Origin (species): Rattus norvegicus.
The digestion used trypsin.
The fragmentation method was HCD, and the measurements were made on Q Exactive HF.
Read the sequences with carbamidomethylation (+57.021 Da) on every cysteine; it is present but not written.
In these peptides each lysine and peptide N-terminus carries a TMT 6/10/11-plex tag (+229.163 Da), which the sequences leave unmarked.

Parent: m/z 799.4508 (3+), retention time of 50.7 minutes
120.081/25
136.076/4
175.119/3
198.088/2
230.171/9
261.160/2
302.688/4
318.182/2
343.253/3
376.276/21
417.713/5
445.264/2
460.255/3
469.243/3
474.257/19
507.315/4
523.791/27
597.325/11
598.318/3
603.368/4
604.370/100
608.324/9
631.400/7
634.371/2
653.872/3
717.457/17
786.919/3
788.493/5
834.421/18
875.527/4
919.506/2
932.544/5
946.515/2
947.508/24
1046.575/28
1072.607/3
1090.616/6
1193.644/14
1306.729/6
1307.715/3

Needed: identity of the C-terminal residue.
It is lysine (K).

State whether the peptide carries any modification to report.
No modifications to list.

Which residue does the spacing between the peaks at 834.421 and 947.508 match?
The difference is 113.087, which corresponds to leucine or isoleucine (L/I), residue mass 113.084.

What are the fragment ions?
376.276 y1, 507.315 y2, 604.370 y3, 302.688 y3++, 717.457 y4, 788.493 y5, 875.527 y6, 932.544 y7, 1090.616 y9, 445.264 b2, 608.324 b3, 834.421 b5, 947.508 b6, 1046.575 b7, 1193.644 b8, 1306.729 b9, 1072.607 y9-H2O, 919.506 a6, 261.160 internal-FL, 318.182 internal-FLG, 120.081 imm F, 136.076 imm Y, 230.171 whole tag

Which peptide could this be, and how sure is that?
SQYPEIVFLGTGSAIPMK
Match confidence: confident, 99%

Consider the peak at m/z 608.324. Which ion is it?
Ion: b3. m/z: 608.324. Corresponds to the first 3 residues (SQY), charge 1+.

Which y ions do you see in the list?
y1, y2, y3, y4, y5, y6, y7 and y9.

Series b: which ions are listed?
b2, b3, b5, b6, b7, b8 and b9.